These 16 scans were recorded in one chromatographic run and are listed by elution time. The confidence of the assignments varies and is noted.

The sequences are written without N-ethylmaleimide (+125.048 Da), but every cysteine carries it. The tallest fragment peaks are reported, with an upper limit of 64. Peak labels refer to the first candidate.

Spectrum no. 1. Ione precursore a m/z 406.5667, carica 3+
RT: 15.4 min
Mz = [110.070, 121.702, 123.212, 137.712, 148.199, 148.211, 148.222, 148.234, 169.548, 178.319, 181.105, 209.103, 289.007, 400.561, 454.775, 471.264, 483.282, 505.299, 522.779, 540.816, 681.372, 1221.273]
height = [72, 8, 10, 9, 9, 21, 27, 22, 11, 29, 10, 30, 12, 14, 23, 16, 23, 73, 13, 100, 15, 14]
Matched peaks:
m/z 110.070: immonium H
m/z 181.105: a2
m/z 209.103: b2
m/z 400.561: prec-H2O+++
m/z 454.775: y8++
m/z 471.264: y4
m/z 505.299: y9++
m/z 540.816: y10++
m/z 681.372: y6-NH3
First choice: HATPLARPQAR 0.90
Calculated mass: 1216.6789 Da
Mass error: -0.5 ppm

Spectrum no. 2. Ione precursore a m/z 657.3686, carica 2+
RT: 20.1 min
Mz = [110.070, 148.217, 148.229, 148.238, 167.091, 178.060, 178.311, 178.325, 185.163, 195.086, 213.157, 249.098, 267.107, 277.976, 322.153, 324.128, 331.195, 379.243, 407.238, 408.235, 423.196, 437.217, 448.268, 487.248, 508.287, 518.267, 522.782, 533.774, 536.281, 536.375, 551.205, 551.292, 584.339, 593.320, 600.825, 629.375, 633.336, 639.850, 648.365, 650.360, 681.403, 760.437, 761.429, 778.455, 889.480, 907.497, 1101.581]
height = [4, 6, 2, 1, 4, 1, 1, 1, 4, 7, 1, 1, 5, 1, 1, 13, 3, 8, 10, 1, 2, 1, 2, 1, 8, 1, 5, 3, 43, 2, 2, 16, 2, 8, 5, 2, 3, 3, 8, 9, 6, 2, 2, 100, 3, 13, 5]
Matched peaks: no ion series assigned
First choice: no reliable match

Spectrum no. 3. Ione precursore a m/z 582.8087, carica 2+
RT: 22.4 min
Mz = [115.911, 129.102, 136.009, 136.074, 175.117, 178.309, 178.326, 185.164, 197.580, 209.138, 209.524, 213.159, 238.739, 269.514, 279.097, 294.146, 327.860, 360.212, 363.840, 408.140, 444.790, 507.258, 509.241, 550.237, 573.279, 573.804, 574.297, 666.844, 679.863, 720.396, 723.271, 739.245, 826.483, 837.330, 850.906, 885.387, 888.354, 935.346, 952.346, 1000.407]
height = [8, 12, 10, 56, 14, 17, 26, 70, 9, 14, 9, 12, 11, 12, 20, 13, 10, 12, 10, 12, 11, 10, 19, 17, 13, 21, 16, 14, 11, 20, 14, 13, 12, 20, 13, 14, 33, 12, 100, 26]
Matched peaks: no ion series assigned
First choice: not identified

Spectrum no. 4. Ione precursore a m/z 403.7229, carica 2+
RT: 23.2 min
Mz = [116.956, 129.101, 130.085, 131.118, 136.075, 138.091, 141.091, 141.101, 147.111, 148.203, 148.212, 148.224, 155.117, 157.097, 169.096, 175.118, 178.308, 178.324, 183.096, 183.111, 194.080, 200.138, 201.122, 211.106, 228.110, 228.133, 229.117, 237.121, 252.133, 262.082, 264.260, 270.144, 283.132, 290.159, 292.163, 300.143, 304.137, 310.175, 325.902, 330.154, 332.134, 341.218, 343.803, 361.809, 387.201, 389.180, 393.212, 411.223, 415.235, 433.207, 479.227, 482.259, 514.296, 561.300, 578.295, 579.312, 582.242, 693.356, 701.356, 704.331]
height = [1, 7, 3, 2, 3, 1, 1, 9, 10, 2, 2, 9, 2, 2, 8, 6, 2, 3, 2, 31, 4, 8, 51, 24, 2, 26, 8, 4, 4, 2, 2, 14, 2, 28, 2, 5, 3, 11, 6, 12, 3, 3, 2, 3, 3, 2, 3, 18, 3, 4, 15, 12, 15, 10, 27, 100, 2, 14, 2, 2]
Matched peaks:
m/z 129.101: y1-H2O
m/z 130.085: y1-NH3
m/z 136.075: immonium Y
m/z 141.101: internal PA-CO
m/z 147.111: y1
m/z 169.096: internal PA
m/z 200.138: a2
m/z 211.106: b2-NH3
m/z 228.133: b2
m/z 252.133: internal PAT-H2O
m/z 270.144: internal PAT
m/z 290.159: y5++
m/z 292.163: y2-H2O
m/z 310.175: y2
m/z 393.212: y3-H2O
m/z 411.223: y3
m/z 433.207: internal PATY
m/z 482.259: y4
m/z 561.300: y5-H2O
m/z 579.312: y5
m/z 693.356: y6
First choice: LNPATYK 0.98
Calculated mass: 805.4334 Da
Mass error: -2.7 ppm

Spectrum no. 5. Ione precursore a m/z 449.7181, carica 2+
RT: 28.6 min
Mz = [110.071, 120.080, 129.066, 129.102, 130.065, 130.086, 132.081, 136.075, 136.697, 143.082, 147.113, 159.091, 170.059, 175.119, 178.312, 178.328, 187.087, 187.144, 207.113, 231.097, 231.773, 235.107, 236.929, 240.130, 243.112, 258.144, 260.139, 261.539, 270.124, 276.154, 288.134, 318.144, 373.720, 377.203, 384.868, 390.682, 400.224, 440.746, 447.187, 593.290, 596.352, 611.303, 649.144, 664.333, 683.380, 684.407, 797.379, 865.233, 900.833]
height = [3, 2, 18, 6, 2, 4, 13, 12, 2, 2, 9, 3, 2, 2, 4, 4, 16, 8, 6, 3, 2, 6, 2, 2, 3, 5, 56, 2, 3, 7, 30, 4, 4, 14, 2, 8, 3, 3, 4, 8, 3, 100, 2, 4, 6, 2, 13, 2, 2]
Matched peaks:
m/z 129.102: y1-H2O
m/z 130.086: y1-NH3
m/z 136.075: immonium Y
m/z 147.113: y1
m/z 159.091: immonium W
m/z 207.113: internal YA-CO
m/z 231.097: internal TE
m/z 235.107: internal YA
m/z 258.144: y2-H2O
m/z 260.139: a2
m/z 270.124: b2-H2O
m/z 276.154: y2
m/z 288.134: b2
m/z 377.203: y3
m/z 390.682: y6-NH3++
m/z 593.290: y5-H2O
m/z 611.303: y5
m/z 797.379: y6
First choice: TWYATEK 0.80; or another sequence or form 0.20

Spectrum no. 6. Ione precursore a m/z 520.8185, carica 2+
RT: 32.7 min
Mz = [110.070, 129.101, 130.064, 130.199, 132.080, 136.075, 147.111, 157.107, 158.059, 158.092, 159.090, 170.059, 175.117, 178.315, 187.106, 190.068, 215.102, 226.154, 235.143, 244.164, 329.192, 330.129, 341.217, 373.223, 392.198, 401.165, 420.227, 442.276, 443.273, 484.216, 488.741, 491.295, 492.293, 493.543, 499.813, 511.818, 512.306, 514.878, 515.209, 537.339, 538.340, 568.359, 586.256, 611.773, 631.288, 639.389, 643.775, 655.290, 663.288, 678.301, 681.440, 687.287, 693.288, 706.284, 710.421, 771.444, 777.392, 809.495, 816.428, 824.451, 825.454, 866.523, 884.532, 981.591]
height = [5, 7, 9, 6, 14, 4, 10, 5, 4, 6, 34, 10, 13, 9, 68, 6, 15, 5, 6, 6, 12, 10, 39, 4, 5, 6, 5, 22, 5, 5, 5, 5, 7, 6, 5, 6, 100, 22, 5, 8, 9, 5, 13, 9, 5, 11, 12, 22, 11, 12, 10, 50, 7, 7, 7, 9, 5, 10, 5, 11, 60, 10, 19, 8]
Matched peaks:
m/z 157.107: y1-H2O
m/z 158.092: y1-NH3
m/z 175.117: y1
m/z 511.818: prec-H2O++
m/z 512.306: prec-NH3++
m/z 568.359: b5
m/z 681.440: b6
m/z 771.444: y7
m/z 809.495: b7
m/z 866.523: b8
m/z 884.532: y8
First choice: RLLQGLQGR 0.85; or another sequence or form 0.15
Calculated mass: 1039.6251 Da
Mass error: -2.5 ppm
Probable second peptide in the scan: DVDATPVPPK/2 at m/z 519.78, with y1 147.111, b2 215.102, y2 244.164, b3 330.129, y3 341.217, b4 401.165, y5 537.339, y8 824.451

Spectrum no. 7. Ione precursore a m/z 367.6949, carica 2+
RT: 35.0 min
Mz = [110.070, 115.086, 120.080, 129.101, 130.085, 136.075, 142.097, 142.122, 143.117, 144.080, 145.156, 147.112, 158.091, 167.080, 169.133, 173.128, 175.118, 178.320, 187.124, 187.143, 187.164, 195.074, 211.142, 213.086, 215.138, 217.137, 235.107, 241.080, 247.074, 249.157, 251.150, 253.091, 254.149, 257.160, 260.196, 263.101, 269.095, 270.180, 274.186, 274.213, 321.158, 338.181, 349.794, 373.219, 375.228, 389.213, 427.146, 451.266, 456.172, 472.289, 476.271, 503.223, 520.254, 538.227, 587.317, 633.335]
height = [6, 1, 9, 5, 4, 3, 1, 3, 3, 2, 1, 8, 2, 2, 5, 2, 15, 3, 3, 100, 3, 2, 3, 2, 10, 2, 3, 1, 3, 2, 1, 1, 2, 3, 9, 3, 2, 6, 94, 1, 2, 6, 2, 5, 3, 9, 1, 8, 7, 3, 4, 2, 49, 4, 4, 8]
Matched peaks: no ion series assigned
First choice: not identified

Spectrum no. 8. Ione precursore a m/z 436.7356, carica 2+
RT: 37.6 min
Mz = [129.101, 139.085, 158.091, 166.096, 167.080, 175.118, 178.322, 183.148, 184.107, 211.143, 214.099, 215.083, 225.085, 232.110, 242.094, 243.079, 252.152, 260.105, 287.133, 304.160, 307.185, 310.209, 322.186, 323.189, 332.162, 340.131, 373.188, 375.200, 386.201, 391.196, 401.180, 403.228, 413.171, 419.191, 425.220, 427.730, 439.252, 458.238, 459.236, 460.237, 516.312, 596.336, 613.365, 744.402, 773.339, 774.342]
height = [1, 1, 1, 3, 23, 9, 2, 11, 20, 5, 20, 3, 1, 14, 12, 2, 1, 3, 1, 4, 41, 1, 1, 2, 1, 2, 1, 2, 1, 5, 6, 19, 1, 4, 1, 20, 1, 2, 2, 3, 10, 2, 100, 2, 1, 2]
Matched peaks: no ion series assigned
First choice: unassigned

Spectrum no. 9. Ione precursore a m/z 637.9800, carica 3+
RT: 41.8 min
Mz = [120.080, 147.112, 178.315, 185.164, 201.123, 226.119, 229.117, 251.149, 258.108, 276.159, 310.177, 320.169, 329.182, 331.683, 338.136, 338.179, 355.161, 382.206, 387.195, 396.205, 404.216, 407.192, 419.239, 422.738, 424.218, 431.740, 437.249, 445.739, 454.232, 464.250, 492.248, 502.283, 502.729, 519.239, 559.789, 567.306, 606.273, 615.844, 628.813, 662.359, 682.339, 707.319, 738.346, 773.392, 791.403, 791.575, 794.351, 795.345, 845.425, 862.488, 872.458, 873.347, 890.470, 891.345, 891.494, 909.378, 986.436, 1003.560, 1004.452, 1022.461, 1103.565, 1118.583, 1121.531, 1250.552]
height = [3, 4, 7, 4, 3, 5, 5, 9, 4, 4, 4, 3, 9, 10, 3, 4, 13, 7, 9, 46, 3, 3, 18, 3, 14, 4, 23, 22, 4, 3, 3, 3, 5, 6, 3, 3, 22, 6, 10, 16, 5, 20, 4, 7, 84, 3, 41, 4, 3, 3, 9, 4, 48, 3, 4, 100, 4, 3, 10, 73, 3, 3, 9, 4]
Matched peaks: no ion series assigned
First choice: unknown

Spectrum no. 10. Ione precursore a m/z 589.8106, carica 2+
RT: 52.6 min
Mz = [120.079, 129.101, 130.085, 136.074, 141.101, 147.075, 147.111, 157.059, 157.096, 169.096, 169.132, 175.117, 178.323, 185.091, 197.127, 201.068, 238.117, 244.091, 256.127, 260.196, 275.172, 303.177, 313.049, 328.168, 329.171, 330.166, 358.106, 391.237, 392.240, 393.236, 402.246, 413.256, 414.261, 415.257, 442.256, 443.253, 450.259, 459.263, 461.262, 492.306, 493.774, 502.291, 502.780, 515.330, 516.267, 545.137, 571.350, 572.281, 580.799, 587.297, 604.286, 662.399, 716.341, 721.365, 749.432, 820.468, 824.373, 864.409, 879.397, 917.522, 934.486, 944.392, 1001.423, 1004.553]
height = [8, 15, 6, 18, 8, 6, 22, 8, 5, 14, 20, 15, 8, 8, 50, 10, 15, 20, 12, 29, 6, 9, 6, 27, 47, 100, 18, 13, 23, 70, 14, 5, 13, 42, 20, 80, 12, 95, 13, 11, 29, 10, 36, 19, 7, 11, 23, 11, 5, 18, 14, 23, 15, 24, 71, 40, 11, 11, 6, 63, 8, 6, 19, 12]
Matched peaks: no ion series assigned
First choice: none found

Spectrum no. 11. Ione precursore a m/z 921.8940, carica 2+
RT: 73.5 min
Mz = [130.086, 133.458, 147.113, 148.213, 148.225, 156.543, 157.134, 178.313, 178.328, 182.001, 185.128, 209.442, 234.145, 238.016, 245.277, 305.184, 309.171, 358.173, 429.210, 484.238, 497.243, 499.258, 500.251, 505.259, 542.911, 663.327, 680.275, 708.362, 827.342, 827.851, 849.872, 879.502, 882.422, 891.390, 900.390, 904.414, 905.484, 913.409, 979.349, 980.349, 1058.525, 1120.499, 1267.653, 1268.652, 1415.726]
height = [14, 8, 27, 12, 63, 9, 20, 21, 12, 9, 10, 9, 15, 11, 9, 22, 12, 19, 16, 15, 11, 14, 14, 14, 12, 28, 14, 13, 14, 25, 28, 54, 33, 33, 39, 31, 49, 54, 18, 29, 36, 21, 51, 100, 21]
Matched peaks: no ion series assigned
First choice: none found

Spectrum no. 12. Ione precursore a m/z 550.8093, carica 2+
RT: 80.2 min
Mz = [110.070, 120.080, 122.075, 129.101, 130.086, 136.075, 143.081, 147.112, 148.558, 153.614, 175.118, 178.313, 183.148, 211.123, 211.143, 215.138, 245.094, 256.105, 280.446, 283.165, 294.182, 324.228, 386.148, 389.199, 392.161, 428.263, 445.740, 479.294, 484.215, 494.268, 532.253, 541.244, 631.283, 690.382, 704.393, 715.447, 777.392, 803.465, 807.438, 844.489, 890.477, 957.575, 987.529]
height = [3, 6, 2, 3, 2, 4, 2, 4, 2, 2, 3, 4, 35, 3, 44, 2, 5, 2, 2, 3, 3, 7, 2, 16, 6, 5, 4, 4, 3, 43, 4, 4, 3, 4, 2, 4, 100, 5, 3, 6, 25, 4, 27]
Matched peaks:
m/z 120.080: immonium F
m/z 129.101: y1-H2O
m/z 130.086: y1-NH3
m/z 147.112: y1
m/z 183.148: a2
m/z 211.143: b2
m/z 294.182: y2
m/z 324.228: b3
m/z 389.199: y6++
m/z 445.740: y7++
m/z 484.215: internal PEAW
m/z 494.268: y8++
m/z 631.283: internal PEAWF
m/z 777.392: y6
m/z 807.438: b7
m/z 890.477: y7
m/z 987.529: y8
First choice: IPLPEAWFK 0.85; or another sequence or form 0.15
Calculated mass: 1099.6066 Da
Mass error: -2.3 ppm

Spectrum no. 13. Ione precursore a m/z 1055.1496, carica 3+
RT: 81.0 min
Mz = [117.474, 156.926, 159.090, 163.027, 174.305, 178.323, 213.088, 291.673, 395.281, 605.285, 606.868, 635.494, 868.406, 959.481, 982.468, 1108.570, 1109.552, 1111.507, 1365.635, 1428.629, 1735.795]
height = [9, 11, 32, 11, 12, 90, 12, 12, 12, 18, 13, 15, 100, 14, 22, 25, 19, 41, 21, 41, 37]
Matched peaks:
m/z 159.090: immonium W
m/z 605.285: y6
m/z 868.406: y18++
m/z 982.468: b10
m/z 1111.507: b11
m/z 1428.629: b13
m/z 1735.795: y18
First choice: AGHEGFVNAVEWMPGTDGAEGGYLLTGGQDK 0.60; or another sequence or form 0.40

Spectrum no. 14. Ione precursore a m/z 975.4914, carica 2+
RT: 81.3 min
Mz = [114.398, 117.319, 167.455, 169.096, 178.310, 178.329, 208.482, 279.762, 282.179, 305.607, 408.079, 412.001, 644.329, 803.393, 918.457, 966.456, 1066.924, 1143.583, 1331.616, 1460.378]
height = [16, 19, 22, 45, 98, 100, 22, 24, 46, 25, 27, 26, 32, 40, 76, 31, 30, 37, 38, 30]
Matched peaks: no ion series assigned
First choice: no peptide assigned

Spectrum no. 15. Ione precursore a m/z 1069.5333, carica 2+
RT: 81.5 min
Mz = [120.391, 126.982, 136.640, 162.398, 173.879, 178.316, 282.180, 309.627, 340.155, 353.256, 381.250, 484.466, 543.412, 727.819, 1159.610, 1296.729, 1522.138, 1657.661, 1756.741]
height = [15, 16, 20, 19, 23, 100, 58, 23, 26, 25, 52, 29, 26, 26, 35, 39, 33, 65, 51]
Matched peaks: no ion series assigned
First choice: not identified

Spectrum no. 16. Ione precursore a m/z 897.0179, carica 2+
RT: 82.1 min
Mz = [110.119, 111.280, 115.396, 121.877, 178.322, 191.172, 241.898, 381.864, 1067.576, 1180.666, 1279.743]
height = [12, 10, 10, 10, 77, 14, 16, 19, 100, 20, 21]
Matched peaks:
m/z 1067.576: y11
m/z 1180.666: y12
m/z 1279.743: y13
First choice: AVPVFVLPAPSSSPVVAR 0.60; or another sequence or form 0.40

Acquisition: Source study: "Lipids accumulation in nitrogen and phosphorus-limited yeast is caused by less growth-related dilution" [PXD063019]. The study covers Yarrowia lipolytica and Rhodotorula toruloides. Sample conditions: strain: IFO0880; material: cells; method: label-free data-dependent acquisition, Orbitrap Fusion Lumos. Peptides were generated by digestion with trypsin. The fragmentation method was HCD.